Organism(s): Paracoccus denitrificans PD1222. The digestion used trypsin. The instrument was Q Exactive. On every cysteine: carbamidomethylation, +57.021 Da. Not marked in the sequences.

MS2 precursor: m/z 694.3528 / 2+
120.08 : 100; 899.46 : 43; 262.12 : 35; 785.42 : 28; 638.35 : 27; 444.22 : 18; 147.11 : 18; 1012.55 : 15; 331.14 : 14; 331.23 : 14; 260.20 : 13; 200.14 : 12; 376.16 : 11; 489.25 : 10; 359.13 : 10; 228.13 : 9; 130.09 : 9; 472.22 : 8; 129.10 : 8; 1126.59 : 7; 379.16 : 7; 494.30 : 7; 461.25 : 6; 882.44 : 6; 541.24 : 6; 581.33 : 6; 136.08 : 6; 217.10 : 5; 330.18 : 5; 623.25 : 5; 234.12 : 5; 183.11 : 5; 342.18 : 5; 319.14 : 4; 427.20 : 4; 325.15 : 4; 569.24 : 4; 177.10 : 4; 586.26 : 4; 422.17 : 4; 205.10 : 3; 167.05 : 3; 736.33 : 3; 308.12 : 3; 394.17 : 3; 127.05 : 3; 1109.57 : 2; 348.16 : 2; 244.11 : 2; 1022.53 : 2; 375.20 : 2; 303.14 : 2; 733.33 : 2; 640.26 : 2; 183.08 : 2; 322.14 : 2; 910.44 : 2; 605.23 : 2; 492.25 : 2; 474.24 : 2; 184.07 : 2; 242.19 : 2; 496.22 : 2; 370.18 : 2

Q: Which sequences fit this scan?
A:
1) GGFNLNFGSYALK (99%)

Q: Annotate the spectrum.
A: 147.11 (y_1); 260.20 (y_2); 331.23 (y_3); 494.30 (y_4); 581.33 (y_5); 638.35 (y_6); 785.42 (y_7); 899.46 (y_8); 1012.55 (y_9); 1126.59 (y_10); 262.12 (b_3); 376.16 (b_4); 489.25 (b_5); 129.10 (y_1-H2O); 130.09 (y_1-NH3); 242.19 (y_2-H2O); 882.44 (y_8-NH3); 1109.57 (y_10-NH3); 244.11 (b_3-H2O); 359.13 (b_4-NH3); 472.22 (b_5-NH3); 586.26 (b_6-NH3); 733.33 (b_7-NH3); 234.12 (a_3); 348.16 (a_4); 461.25 (a_5); 177.10 (internal-GF-CO); 200.14 (internal-NL-CO); 205.10 (internal-GF); 228.13 (internal-NL); 308.12 (internal-GSY); 319.14 (internal-GFN); 322.14 (internal-SYA); 342.18 (internal-NLN); 375.20 (internal-FNL); 379.16 (internal-GSYA); 120.08 (immonium F); 136.08 (immonium Y)

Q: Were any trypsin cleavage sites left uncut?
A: No, none.

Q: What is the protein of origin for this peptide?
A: Large ribosomal subunit protein uL16 (rplP, A1B034), residues 23 to 35.

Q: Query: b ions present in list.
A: b3, b4 and b5.

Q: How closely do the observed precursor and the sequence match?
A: With a calculated m/z of 694.3539, the error comes to -1.6 ppm.